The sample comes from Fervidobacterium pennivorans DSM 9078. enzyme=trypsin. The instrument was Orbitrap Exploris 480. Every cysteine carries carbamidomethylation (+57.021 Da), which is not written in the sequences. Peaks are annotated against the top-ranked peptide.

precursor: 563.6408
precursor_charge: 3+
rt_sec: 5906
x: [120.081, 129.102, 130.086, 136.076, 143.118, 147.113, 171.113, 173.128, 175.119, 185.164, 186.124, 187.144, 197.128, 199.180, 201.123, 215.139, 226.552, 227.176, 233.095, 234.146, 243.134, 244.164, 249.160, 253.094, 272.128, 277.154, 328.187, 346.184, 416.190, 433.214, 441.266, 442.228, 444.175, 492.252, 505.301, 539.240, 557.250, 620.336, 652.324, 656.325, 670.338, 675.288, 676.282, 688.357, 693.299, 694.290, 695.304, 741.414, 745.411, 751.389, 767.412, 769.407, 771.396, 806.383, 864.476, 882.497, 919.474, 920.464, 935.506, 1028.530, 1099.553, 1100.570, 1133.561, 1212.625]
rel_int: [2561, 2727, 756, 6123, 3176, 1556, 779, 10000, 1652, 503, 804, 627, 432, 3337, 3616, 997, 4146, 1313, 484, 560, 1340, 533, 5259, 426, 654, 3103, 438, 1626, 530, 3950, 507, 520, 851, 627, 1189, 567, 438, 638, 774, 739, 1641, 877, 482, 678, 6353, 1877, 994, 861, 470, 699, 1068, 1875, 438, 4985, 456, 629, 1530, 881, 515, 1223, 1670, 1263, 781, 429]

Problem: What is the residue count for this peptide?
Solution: Peptide length = 14 residues.

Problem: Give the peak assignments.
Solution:
y1 +K 147.113
y4 +DVM 492.252
y5 +K 620.336
y6 +F 767.412
y8 +NF 1028.530
y9 +A 1099.553
y10 +I 1212.625
y11^2 +Y 688.357
b2 +TV 201.123
y1-18 129.102
y1-17 130.086
a2 173.128
F immonium 120.081
Y immonium 136.076

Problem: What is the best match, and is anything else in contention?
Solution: TVLYIANFFKDVMK 99%

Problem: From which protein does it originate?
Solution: Dipeptidyl aminopeptidase/acylaminoacyl peptidase (Ferpe_1527, H9UDK2), residues 217 to 230.

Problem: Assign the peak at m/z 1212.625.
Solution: mz=1212.625; ion=y10; description=the last 10 residues (IANFFKDVMK), charge 1+